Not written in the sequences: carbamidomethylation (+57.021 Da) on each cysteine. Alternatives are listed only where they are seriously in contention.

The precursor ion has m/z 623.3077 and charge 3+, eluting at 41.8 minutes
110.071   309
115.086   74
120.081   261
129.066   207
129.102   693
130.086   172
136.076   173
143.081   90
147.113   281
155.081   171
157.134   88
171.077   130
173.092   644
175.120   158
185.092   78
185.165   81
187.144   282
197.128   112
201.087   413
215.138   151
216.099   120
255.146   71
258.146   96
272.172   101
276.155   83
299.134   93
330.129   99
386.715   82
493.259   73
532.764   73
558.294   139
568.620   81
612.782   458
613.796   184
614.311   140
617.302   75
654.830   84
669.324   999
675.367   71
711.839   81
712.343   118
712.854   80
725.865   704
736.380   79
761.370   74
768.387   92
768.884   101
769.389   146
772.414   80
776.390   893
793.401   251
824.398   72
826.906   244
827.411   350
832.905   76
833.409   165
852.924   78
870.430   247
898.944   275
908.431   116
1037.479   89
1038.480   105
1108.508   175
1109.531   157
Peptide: AGSTTLLCRDGPGFYPR, secure
Mods: only the fixed ones
Molecular formula: C81H126N24O25S
Matched intensity: 53%
Species: Mus musculus
Precursor neutral mass: 1866.901 Da
Labelled peaks: y11^2+ (669.324); y13^2+ (776.390); y12^2+ (725.865); y10^2+ (612.782); y14^2+ 13C (827.411); internal-TL-CO (187.144); y16^2+ (898.944); F immonium (120.081); y7 (793.401); y15^2+ (870.430); y14^2+ (826.906); b2 (129.066); Y immonium (136.076); internal-GP (155.081); y1 (175.120); internal-TL (215.138); b3 (216.099); y8 (908.431); internal-TL-H2O (197.128); y2 (272.172); b4-H2O (299.134); y6 (736.380); parent-H2O^3+ (617.302); y9^2+ (532.764); y2-NH3 (255.146)

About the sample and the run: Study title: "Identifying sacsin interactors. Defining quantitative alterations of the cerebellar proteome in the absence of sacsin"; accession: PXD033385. Species in the dataset: Homo sapiens and Mus musculus. Experimental condition: strain: C57BL/6; material: cerebellum; genotype: Sacs knockout; extract: whole tissue lysate (8 M urea); method: Orbitrap Exploris 480. Protein digestion was performed with trypsin. Ion dissociation was performed by HCD.